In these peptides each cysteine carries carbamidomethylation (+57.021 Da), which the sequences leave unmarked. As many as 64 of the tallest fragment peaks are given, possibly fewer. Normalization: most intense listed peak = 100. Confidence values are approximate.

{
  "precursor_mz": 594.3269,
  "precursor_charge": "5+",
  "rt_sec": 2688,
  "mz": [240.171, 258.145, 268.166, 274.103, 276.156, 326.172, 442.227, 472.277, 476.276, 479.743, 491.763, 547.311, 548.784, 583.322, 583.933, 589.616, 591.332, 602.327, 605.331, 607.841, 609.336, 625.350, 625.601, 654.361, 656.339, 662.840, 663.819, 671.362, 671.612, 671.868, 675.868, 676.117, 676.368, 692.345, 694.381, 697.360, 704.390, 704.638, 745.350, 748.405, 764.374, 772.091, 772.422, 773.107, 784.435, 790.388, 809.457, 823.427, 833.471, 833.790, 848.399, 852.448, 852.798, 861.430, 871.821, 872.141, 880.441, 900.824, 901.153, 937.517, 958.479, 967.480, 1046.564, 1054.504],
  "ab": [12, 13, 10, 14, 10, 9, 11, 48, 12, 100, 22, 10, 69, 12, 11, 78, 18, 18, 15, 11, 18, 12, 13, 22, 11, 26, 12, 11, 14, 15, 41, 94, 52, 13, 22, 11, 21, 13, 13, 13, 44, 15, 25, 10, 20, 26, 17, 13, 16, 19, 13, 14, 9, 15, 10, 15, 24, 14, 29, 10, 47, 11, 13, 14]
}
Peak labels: 276.156 -> y2, 472.277 -> y4, 609.336 -> y5, 809.457 -> y7, 937.517 -> y8, 748.405 -> y18^3, 772.091 -> y19^3, 833.471 -> y21^3, 871.821 -> y22^3, 900.824 -> y23^3, 268.166 -> b3, 258.145 -> y2-H2O, 591.332 -> y5-H2O, 240.171 -> a3, 772.422 -> y19^3 isotope, 901.153 -> y23^3 isotope
Putative peptide: GPISDALAHHLRERHQVIQTVHPVEK
Reliability: 90%
Lower-ranked matches: none found
Elemental formula: C130H211N43O37
Precursor mass error: +1.0 ppm
Share of listed intensity explained: 20%
Bonds covered: 10 of 25
Source protein: Activity-dependent neuroprotector homeobox protein (ADNP, Q9H2P0)
Residues: 633-658
Organism: Homo sapiens
Order taken from the database: G1-I3, A6-L7, H9-I18, T20-V21, P23-V24, E25-K26

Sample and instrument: Sample origin: Homo sapiens. Conditions of this sample: strain: U2OS; treatment: hydroxyurea; time: 24 h; extract: His10-SUMO-2 conjugate purification (denaturing). Protein cleavage by trypsin. Fragmentation by HCD.